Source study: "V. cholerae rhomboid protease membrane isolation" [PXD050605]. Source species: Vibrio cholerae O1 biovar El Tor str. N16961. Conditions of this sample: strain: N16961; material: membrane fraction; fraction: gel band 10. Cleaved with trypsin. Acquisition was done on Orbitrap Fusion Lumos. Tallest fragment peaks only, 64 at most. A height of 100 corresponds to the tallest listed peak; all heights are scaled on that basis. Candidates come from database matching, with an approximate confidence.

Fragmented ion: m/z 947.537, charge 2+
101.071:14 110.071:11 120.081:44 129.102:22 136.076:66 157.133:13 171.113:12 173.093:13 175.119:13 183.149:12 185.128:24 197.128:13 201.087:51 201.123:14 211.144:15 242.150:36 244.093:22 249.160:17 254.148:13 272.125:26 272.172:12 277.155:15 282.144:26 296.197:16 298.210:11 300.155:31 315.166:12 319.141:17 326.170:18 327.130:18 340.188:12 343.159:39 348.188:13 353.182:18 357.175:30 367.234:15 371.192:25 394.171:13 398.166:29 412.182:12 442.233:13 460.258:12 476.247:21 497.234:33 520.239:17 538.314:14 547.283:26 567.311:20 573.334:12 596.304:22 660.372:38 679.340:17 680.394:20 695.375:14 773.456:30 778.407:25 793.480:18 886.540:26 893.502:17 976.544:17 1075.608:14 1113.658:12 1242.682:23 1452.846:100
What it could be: {"EAVAAPLENLLILAGAGSGK": "99%"}
Matched intensity: 44%
Bond coverage: 12 of 19
From protein: DNA 3'-5' helicase (VC_0190, Q9KVF6)
Residues: 17-36
Organism: Vibrio cholerae
Neutral mass: 1893.059 Da
Residues the ladder does not order: E1-A2, P6-L7, N9-L10, G15-A16, G17-K20
Identified fragments:
101.071 14 n/a
110.071 11 n/a
120.081 44 n/a
129.102 22 y1-H2O+
136.076 66 n/a
157.133 13 n/a
171.113 12 n/a
173.093 13 a2+
175.119 13 n/a
183.149 12 n/a
185.128 24 n/a
197.128 13 n/a
201.087 51 b2+
201.123 14 n/a
211.144 15 n/a
242.150 36 AVA internal
244.093 22 n/a
249.160 17 n/a
254.148 13 n/a
272.125 26 n/a
272.172 12 n/a
277.155 15 n/a
282.144 26 b3-H2O+
296.197 16 n/a
298.210 11 n/a
300.155 31 b3+
315.166 12 n/a
319.141 17 n/a
326.170 18 n/a
327.130 18 n/a
340.188 12 PLE internal
343.159 39 n/a
348.188 13 y4+
353.182 18 b4-H2O+
357.175 30 LEN internal
367.234 15 n/a
371.192 25 b4+
394.171 13 n/a
398.166 29 n/a
412.182 12 n/a
442.233 13 b5+
460.258 12 n/a
476.247 21 y6+
497.234 33 n/a
520.239 17 n/a
538.314 14 n/a
547.283 26 y7+
567.311 20 PLENL internal
573.334 12 n/a
596.304 22 n/a
660.372 38 y8+
679.340 17 n/a
680.394 20 PLENLL internal
695.375 14 n/a
773.456 30 y9+
778.407 25 n/a
793.480 18 n/a
886.540 26 y10+
893.502 17 n/a
976.544 17 n/a
1075.608 14 n/a
1113.658 12 y12+
1242.682 23 y13+
1452.846 100 y15+